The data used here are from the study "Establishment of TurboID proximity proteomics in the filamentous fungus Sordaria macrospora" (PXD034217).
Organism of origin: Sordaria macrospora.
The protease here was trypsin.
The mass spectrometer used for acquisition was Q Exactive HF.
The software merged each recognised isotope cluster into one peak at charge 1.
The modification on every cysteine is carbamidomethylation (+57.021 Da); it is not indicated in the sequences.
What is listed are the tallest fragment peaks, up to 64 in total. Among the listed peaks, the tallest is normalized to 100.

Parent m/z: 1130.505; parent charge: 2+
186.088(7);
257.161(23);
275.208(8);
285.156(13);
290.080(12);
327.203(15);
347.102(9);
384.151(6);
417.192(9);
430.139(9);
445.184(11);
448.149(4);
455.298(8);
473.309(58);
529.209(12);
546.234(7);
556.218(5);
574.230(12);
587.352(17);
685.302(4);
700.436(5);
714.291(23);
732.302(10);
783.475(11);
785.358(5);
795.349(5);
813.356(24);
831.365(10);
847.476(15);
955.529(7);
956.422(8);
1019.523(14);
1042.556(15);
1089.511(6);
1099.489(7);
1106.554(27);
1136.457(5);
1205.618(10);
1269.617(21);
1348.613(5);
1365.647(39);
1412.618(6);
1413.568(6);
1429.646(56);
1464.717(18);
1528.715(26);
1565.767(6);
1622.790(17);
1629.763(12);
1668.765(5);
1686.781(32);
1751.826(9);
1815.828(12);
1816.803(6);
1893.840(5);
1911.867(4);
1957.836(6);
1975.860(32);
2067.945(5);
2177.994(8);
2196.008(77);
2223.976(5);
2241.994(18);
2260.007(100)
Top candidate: AGGVCEGTVCYSGDM[Oxidation]LNPTKK
Posterior probability: 99%
Also possible: nothing close
Explained intensity: 80% | Backbone bonds with an ion: 15 of 20 | Neutral mass: 2258.995 Da | Order taken from the database: A1-G3, G13-D14, P18-T19
Labelled peaks:
y2 275.208
y4 473.309
y5 587.352
y6 700.436
y7 847.476
y9 1019.523
y10 1106.554
y11 1269.617
y12 1429.646
y13 1528.715
y14 1629.763
y15 1686.781
y16 1815.828
y17 1975.860
b3 186.088
b4 285.156
b5 445.184
b6 574.230
b8 732.302
b9 831.365
y4-H2O 455.298
y7-CH4SO 783.475
y10-CH4SO 1042.556
y11-CH4SO 1205.618
y12-CH4SO 1365.647
y12-NH3 1412.618
y13-CH4SO 1464.717
y14-CH4SO 1565.767
y15-CH4SO 1622.790
y15-H2O 1668.765
y16-CH4SO 1751.826
y17-CH4SO 1911.867
y17-H2O 1957.836
y19-CH4SO 2067.945
b6-H2O 556.218
b8-H2O 714.291
b9-H2O 813.356
b11-H2O 1136.457
a4 257.161
a5 417.192
a6 546.234
precursor 2260.007
internal-CE 290.080
internal-PTK 327.203
internal-CEG 347.102
internal-CEGT 448.149